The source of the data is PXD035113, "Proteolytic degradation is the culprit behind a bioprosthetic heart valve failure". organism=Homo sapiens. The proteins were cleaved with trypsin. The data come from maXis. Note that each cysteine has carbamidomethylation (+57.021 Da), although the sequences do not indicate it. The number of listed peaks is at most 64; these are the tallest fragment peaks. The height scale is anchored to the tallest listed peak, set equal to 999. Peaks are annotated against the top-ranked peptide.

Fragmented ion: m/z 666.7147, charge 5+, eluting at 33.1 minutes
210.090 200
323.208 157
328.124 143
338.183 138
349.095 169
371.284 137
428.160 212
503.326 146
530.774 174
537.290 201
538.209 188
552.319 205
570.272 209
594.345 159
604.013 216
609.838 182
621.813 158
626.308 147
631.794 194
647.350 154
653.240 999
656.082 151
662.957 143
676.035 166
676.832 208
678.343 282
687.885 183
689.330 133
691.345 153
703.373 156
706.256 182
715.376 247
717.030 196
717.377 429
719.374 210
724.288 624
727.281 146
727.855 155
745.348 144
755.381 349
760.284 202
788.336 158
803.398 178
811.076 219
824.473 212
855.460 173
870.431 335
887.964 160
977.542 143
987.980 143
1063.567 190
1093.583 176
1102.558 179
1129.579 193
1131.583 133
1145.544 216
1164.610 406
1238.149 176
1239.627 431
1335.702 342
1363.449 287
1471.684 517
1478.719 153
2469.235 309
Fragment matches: 538.21 y4, 653.24 y5, 724.29 y6, 428.16 y7(2+), 338.18 b3, 552.32 b5, 678.34 b12(2+), 1063.57 b19(2+), 706.26 y6-H2O, 719.37 b13-NH3(2+), 1164.61 b21-H2O(2+)
Peptide call: SLHTLFGDKLCT(-h2o)VATLRETYGEMADCCAK (very low); or SLHTLFGD(-h2o)KLCTVATLRETYGEMADCCAK (very low)
The site of the modification is ambiguous.